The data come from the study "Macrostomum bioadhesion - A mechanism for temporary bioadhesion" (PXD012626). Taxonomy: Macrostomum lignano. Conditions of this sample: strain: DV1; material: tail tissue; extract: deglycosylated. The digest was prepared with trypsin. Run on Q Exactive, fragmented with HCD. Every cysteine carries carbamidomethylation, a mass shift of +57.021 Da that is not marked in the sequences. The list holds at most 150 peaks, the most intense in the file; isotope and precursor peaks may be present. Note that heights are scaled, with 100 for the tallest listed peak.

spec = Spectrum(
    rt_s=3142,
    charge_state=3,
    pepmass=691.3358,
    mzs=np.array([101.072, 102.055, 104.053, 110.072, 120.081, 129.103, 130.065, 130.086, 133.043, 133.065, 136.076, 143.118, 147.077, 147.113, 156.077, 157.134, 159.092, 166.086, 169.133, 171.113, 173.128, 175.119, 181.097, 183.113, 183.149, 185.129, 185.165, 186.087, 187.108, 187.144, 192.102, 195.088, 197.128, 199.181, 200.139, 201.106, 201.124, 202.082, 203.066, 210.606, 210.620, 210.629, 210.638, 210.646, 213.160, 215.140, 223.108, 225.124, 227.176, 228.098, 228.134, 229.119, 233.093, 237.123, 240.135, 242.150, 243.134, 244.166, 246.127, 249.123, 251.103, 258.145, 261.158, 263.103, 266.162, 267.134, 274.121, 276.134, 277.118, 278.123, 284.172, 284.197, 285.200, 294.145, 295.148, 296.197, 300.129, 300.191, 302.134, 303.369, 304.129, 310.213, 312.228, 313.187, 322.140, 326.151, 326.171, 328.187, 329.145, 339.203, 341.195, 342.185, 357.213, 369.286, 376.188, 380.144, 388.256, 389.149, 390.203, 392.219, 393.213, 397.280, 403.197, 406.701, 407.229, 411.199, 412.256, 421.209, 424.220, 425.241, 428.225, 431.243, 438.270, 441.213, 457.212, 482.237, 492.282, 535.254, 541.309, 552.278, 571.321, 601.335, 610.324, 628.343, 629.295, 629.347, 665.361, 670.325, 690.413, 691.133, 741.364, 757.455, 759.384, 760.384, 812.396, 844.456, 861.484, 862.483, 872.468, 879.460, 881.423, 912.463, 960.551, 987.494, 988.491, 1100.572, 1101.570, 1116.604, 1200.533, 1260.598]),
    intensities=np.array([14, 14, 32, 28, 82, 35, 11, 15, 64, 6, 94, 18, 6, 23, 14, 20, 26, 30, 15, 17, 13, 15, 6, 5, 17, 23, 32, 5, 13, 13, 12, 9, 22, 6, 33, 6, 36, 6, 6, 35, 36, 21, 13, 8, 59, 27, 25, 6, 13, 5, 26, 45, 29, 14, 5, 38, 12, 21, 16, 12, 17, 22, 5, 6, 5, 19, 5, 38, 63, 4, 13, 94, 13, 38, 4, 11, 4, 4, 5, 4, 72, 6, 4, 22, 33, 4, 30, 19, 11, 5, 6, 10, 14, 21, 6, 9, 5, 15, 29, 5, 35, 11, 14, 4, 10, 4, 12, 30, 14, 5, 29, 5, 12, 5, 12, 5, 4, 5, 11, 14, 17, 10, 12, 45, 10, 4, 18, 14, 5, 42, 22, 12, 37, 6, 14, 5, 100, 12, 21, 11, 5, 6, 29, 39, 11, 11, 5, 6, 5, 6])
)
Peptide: MPIDVNAACIDLMSISGHK - near certain, 99%
Modifications: only the fixed ones
Formula: C87H146N24O28S3
Theoretical neutral mass: 2070.9901 Da
Mass error: -2.2 ppm
Share of listed intensity explained: 19%
Annotation: y1 = 147.113, y2 = 284.172, y3 = 341.195, y4 = 428.225, y5 = 541.309, y6 = 628.343, y7 = 759.384, y8 = 872.468, y9 = 987.494, y10 = 1100.572, y11 = 1260.598, b3 = 342.185, b4 = 457.212, b6 = 670.325, b7 = 741.364, b8 = 812.396, b11 = 1200.533, y1-H2O = 129.103, y1-NH3 = 130.086, y2-H2O = 266.162, y4-NH3 = 411.199, a2 = 201.106, immonium M = 104.053, immonium H = 110.072, immonium C(cam) = 133.043, y6 iso1 = 629.347, y7 iso1 = 760.384, y9 iso1 = 988.491, y10 iso1 = 1101.570